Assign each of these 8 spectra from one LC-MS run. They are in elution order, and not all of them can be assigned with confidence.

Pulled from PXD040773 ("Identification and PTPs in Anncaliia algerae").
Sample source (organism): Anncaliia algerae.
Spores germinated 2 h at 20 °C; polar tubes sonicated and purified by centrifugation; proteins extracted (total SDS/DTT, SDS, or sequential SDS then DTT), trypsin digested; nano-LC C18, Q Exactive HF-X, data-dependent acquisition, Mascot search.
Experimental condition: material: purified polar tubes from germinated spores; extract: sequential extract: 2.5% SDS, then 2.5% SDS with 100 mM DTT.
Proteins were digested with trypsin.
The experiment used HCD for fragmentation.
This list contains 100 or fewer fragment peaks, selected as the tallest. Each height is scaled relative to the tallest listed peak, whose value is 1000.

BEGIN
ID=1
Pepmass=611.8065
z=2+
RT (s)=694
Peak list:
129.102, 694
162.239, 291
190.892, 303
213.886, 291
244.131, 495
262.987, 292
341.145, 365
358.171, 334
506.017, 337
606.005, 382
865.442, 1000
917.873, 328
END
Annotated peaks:
865.442: y7
244.131: b2
358.171: b3
341.145: b3-NH3
Peptide call: DKNPYESTIR
How sure: low

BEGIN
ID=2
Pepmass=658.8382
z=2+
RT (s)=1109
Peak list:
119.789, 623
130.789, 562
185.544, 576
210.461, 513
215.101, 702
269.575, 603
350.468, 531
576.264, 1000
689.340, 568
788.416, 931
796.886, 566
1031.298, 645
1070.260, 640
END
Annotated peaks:
576.264: y5
689.340: y6
788.416: y7
215.101: b2
Peptide call: VDNSIVIGDQEK
How sure: high
Theoretical neutral mass: 1315.6620 Da
Bond coverage: 4 of 11
From protein: Uncharacterized protein (H312_03104, A0A059EXN5)
Protein positions: 222-233
Stretches of unproven order: V1-D2, N3-I5, G8-K12

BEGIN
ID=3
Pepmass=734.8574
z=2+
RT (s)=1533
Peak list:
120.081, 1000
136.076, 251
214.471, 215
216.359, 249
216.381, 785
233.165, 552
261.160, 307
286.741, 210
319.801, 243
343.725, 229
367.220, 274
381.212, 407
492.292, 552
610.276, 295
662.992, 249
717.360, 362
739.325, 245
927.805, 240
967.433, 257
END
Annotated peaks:
381.212: y3
610.276: y5
739.325: y6
261.160: b2
233.165: a2
120.081: F immonium
Peptide call: FLNQNLENDFSK
How sure: high
Theoretical neutral mass: 1467.6994 Da
Bond coverage: 4 of 11
From protein: Uncharacterized protein (H312_01184, A0A059F349)
Protein positions: 159-170
Stretches of unproven order: F1-L2, N3-L6, N8-D9, F10-K12

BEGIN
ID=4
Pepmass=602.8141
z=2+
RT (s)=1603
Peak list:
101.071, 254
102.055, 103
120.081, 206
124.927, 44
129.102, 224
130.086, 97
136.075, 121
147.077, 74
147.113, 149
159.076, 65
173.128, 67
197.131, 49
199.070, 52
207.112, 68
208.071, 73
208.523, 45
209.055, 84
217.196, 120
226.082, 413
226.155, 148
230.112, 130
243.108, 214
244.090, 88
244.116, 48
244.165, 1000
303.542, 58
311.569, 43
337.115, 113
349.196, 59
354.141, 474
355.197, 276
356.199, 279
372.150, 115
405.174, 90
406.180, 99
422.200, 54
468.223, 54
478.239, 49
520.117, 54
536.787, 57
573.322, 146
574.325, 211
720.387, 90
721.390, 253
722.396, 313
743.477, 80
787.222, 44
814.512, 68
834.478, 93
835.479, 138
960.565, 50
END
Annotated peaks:
147.113: y1
244.165: y2
573.322: y5
720.387: y6
244.090: b2
372.150: b3
129.102: y1-H2O
130.086: y1-NH3
226.155: y2-H2O
355.197: y3-H2O
226.082: b2-H2O
354.141: b3-H2O
102.055: a1
243.108: int. NQ
101.071: Q immonium
120.081: F immonium
Peptide call: ENQLFSIEPK
How sure: very high
Theoretical neutral mass: 1203.6136 Da
Bond coverage: 6 of 9
From protein: Uncharacterized protein (H312_01102, A0A059F3G4)
Protein positions: 136-145
Stretches of unproven order: E1-N2, S6-E8

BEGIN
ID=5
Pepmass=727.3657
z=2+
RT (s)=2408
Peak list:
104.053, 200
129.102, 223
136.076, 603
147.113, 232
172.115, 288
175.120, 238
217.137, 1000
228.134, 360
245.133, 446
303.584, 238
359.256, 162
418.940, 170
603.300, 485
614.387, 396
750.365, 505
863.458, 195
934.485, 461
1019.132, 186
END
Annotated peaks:
175.120: y1
603.300: y6
750.365: y7
863.458: y8
934.485: y9
228.134: b3
136.076: Y immonium
Peptide call: GGLYEALFGGGAWR
How sure: high
Theoretical neutral mass: 1452.7150 Da
Bond coverage: 6 of 13
From protein: Uncharacterized protein (H312_02579, A0A059EYU3)
Protein positions: 83-96
Stretches of unproven order: G1-L3, Y4-E5, G9-W13

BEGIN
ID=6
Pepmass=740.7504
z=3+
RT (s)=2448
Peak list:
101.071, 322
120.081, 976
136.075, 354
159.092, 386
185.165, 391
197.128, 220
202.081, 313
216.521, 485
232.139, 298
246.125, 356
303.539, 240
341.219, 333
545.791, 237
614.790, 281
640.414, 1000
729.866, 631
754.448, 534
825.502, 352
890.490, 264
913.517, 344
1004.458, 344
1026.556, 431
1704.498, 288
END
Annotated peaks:
232.139: y2
640.414: y6
754.448: y7
825.502: y8
1026.556: y10
341.219: b3
185.165: a2
101.071: Q immonium
Peptide call: LVQIENALEAINSANPVVIGR
How sure: high
Theoretical neutral mass: 2219.2274 Da
Bond coverage: 6 of 20
From protein: Proteasome alpha-type subunits domain-containing protein (H312_02206, A0A059EZN4)
Protein positions: 16-36
Stretches of unproven order: L1-Q3, I4-I11, N12-S13, P16-I19, G20-R21

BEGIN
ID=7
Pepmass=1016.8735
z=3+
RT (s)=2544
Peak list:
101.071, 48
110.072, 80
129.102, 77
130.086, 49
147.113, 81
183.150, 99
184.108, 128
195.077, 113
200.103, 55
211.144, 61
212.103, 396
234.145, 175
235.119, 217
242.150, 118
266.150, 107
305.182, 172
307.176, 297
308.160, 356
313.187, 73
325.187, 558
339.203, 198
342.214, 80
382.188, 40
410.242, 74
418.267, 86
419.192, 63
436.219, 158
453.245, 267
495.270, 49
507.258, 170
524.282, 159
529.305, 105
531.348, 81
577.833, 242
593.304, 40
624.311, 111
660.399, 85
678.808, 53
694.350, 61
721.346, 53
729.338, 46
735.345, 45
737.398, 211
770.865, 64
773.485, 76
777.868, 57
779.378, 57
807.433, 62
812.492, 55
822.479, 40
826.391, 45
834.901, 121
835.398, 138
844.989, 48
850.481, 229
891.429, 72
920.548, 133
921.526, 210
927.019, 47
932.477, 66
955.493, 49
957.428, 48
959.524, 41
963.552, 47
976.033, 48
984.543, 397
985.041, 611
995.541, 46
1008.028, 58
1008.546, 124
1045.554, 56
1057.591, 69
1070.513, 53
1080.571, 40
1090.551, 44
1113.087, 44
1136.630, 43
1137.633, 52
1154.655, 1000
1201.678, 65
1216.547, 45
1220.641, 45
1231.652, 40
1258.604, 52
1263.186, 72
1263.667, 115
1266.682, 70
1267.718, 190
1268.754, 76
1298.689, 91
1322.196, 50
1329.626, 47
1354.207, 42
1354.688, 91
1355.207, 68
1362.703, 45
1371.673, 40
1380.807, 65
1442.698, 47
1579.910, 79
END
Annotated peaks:
147.113: y1
234.145: y2
305.182: y3
418.267: y4
531.348: y5
660.399: y6
773.485: y7
920.548: y8
1057.591: y9
529.305: y9^2
1154.655: y10
577.833: y10^2
1267.718: y11
1380.807: y12
1579.910: y14
927.019: y16^2
995.541: y17^2
1263.186: y22^2
1298.689: y23^2
1362.703: y24^2
212.103: b2
325.187: b3
453.245: b4
524.282: b5
678.808: b12^2
735.345: b13^2
770.865: b14^2
834.901: b15^2
891.429: b16^2
129.102: y1-H2O
130.086: y1-NH3
1136.630: y10-H2O
1137.633: y10-NH3
1266.682: y23-CH4SO^2
1354.207: y24-NH3^2
195.077: b2-NH3
307.176: b3-H2O
308.160: b3-NH3
436.219: b4-NH3
507.258: b5-NH3
593.304: b6-H2O
694.350: b7-H2O
807.433: b8-H2O
826.391: b15-NH3^2
184.108: a2
183.150: int. PL-CO
200.103: int. QA
211.144: int. PL
235.119: int. PH
242.150: int. LQ
313.187: int. LQA
339.203: int. PLQ
382.188: int. PHF
410.242: int. PLQA
495.270: int. IPHF
624.311: int. PHFIE
737.398: int. PHFIEL
101.071: Q immonium
110.072: H immonium
835.398: b15^2 M+1
Peptide call: NPLQASTISM[Oxidation]HC[Carbamidomethyl]IAQLIPHFIELIASK
How sure: very high
Theoretical neutral mass: 3047.5936 Da
Bond coverage: 21 of 26
From protein: Core Histone H2A/H2B/H3 domain-containing protein (H312_03115, A0A059EXP7)
Protein positions: 62-88
Stretches of unproven order: N1-P2, S6-M10

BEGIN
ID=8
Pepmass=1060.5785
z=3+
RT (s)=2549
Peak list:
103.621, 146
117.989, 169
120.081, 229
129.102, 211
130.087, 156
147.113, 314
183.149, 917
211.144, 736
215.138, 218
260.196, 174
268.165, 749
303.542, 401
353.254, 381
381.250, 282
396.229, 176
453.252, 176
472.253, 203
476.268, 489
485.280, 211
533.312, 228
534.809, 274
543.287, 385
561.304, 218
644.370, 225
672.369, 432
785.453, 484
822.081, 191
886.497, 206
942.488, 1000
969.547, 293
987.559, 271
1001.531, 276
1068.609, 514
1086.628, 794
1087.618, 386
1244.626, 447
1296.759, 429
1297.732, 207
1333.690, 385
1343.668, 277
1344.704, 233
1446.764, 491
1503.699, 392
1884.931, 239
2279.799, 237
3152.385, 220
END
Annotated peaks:
147.113: y1
260.196: y2
1001.531: y8
1244.626: y10
1503.699: y12
942.488: y16^2
672.369: b6
785.453: b7
886.497: b8
987.559: b9
1086.628: b10
1296.759: b12
129.102: y1-H2O
130.087: y1-NH3
969.547: b9-H2O
485.280: b9-H2O^2
1068.609: b10-H2O
534.809: b10-H2O^2
183.149: int. PI-CO
211.144: int. PI
215.138: int. IT
268.165: int. PIG
381.250: int. IPIG
120.081: F immonium
Peptide call: KGEIMLITTVPIPIGIC[Carbamidomethyl]VNEDTFHQLIK
How sure: high
Theoretical neutral mass: 3178.7134 Da
Bond coverage: 11 of 27
From protein: Chaperone DnaK (H312_03534, A0A059EWH9)
Protein positions: 432-459
Stretches of unproven order: K1-L6, P11-I12, P13-I16, C17-V18, N19-E20, D21-L26